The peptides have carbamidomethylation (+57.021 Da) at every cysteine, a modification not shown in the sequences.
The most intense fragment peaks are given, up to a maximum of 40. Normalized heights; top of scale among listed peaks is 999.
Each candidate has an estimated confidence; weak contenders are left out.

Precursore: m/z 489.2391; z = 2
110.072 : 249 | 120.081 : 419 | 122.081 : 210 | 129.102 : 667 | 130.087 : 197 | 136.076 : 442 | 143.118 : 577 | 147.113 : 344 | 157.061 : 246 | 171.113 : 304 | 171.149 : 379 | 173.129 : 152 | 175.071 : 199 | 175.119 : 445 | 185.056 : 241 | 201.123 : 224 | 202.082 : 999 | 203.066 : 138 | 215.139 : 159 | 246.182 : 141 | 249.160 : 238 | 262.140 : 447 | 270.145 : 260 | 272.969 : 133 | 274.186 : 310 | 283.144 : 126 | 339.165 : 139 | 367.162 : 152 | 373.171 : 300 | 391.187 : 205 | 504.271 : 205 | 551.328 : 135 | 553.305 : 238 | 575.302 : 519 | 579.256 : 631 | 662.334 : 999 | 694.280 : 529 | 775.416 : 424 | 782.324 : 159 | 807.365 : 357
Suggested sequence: SN[+0.9840]LSALEDK (prob. 0.75); else SNLSALEDK with an M+1 precursor (prob. 0.10)
Protein match: Transport and Golgi organization protein 6 homolog (TANGO6, Q9C0B7) | Residues: 52-60 | Organism: Homo sapiens
Peak assignments for the first candidate: {"662.334": "y6", "129.102": "y1-18", "575.302": "y5", "262.140": "y2", "775.416": "y7", "147.113": "y1", "373.171": "y3-18", "185.056": "b2-18", "504.271": "y4", "175.071": "a2", "130.087": "y1-17", "203.066": "b2"}

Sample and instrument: The material is from Homo sapiens. The protease used was trypsin. Fragmented using HCD.